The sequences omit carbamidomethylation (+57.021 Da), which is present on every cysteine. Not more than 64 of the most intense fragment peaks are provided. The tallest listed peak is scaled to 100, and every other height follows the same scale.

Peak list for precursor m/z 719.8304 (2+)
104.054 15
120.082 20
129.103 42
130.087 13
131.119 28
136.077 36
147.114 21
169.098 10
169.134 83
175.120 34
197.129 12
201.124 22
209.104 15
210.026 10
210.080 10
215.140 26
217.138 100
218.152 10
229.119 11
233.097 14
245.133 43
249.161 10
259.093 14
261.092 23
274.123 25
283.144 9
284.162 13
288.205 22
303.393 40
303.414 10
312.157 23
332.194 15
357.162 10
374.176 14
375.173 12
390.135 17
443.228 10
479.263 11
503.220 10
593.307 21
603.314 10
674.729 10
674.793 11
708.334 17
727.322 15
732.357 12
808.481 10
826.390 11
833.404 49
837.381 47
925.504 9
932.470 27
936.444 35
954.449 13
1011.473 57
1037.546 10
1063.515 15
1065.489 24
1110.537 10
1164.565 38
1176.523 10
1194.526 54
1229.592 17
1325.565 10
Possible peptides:
1) IMEEVEDNFNAK: high
Elemental formula: C61H95N15O23S; Theoretical neutral mass: 1437.6446 Da; Precursor mass error: +1.1 ppm; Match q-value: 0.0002; From protein: Large ribosomal subunit protein mL55 (mRpL55, Q9VE04); Measured neutral mass: 1437.646 Da
Peak identities: 147.11 = y1, 218.15 = y2, 332.19 = y3, 479.26 = y4, 593.31 = y5, 708.33 = y6, 837.38 = y7, 936.44 = y8, 1065.49 = y9, 1194.53 = y10, 1325.57 = y11, 245.13 = b2, 374.18 = b3, 503.22 = b4, 129.10 = y1-18, 130.09 = y1-17, 201.12 = y2-17, 1176.52 = y10-18, 217.14 = a2, 390.14 = internal MEE, 104.05 = imm(M), 120.08 = imm(F)

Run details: The analysed material came from Drosophila melanogaster. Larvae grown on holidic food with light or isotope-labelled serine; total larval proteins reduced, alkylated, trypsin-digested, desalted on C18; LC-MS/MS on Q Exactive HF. The digestion used trypsin. Fragmentation type: HCD.